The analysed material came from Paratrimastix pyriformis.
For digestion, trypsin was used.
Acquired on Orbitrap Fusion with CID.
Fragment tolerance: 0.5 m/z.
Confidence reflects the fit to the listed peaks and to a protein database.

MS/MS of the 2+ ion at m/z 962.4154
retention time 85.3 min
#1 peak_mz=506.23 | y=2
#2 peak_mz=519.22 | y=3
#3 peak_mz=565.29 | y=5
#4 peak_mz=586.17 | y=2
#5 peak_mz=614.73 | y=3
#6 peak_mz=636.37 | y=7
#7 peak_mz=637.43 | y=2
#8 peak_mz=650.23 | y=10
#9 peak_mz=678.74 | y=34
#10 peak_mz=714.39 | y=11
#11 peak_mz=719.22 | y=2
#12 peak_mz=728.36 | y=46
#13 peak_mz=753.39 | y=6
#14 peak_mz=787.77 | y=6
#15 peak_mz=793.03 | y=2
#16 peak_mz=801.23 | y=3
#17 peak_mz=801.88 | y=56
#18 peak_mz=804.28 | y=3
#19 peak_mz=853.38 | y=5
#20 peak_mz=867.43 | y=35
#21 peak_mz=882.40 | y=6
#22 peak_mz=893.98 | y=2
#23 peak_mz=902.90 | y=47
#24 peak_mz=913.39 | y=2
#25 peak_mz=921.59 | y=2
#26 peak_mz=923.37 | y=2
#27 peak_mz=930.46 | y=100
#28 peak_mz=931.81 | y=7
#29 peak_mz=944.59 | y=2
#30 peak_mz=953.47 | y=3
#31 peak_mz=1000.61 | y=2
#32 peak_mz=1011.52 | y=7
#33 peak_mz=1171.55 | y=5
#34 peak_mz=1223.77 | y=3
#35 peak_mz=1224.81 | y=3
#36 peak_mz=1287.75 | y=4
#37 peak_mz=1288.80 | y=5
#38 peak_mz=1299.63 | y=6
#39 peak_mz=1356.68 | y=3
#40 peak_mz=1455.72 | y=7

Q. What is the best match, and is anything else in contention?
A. [TMT6plex]-EC[Carbamidomethyl]PHEEC[Carbamidomethyl]GAGVFMAT (prob. 99%)

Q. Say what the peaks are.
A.
m/z 913.39: y9
m/z 519.22: b2
m/z 882.40: b5
m/z 1011.52: b6
m/z 1299.63: b9
m/z 650.23: b9++
m/z 1356.68: b10
m/z 678.74: b10++
m/z 1455.72: b11
m/z 728.36: b11++
m/z 801.88: b12++
m/z 867.43: b13++
m/z 902.90: b14++
m/z 953.47: parent-H2O++